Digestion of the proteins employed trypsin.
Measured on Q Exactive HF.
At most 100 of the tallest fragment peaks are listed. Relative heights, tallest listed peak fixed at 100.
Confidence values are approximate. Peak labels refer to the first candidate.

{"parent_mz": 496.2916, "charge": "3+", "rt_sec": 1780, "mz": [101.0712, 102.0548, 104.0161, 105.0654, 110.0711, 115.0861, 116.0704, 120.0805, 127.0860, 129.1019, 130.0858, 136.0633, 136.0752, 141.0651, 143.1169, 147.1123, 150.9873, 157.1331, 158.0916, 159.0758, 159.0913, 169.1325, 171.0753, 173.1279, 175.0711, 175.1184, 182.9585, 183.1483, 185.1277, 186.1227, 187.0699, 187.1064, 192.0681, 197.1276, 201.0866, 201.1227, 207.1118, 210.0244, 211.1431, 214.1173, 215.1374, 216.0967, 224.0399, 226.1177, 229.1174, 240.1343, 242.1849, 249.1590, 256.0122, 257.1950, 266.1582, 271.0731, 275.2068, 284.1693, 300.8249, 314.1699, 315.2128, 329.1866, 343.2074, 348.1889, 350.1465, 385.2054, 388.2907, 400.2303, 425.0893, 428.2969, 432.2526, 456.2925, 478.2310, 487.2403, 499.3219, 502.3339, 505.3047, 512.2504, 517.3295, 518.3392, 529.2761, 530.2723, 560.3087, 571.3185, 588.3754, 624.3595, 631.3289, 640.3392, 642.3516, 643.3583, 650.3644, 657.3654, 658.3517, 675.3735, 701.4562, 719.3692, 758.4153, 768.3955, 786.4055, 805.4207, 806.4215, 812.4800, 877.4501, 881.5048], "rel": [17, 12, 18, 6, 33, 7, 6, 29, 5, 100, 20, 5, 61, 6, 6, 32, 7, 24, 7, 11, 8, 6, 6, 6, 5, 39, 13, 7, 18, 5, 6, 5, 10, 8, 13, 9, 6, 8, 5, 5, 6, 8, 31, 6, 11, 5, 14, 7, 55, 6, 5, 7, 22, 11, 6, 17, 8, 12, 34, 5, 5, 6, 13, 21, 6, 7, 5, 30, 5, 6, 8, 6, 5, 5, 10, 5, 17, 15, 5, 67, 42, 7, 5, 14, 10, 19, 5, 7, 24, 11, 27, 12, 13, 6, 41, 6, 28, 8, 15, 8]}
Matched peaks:
101.0712: imm. Q
102.0548: imm. E
129.1019: y1-H2O+
130.0858: y1-NH3+
147.1123: y1+
257.1950: y2-H2O+
275.2068: y2+
314.1699: LAE internal
315.2128: a3+
343.2074: b3+
388.2907: y3+
428.2969: a4+
456.2925: b4+
499.3219: y4-H2O+
517.3295: y4+
571.3185: b5+
588.3754: y5+
640.3392: b6-H2O+
657.3654: y12-NH3++
658.3517: b6+
701.4562: y6+
758.4153: a7+
768.3955: b7-H2O+
786.4055: b7+
812.4800: y7-NH3+
Peptide candidates:
- RSVLDSQLAEIKK	0.99
Molecular formula: C64H115N19O21
Calculated monoisotopic mass: 1485.8515 Da
Precursor error: +1.0 ppm
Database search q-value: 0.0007
Residues the ladder does not order: R1-V3